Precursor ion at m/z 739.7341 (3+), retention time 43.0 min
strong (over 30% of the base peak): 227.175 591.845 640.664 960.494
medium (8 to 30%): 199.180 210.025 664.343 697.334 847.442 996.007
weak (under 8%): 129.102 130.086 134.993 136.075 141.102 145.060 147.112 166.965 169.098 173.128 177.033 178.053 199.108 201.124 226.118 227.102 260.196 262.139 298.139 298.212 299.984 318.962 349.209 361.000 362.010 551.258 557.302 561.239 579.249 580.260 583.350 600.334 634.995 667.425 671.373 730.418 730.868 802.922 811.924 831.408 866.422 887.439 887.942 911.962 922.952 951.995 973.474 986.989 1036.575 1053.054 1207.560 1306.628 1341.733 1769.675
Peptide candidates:
1) LLAPEAGSHPQQTQKLEEIK, 0.90
Modifications: none; Elemental formula: C97H161N27O32; Mass error: +0.2 ppm; Matched intensity: 52%; Organism: Homo sapiens; Neutral mass: 2216.180 Da; Order not shown by the fragments: G7-H9, P10-E18
Peaks accounted for: 129.102: y1-H2O | 130.086: y1-NH3 | 147.112: y1 | 199.180: a2 | 227.175: b2 | 260.196: y2 | 298.139: int APE | 298.212: b3 | 579.249: int PEAGSH | 640.664: y17+++ | 664.343: y18+++ | 671.373: y11++ | 802.922: y14-H2O++ | 811.924: y14++ | 847.442: y15++ | 911.962: y16++ | 960.494: y17++ | 996.007: y18++ | 1341.733: y11

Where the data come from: Species of origin: Homo sapiens. The sample: strain: HEK293; material: cells; method: affinity purification LC-MS/MS, Q Exactive. Digested with trypsin. Fragmentation was carried out by HCD.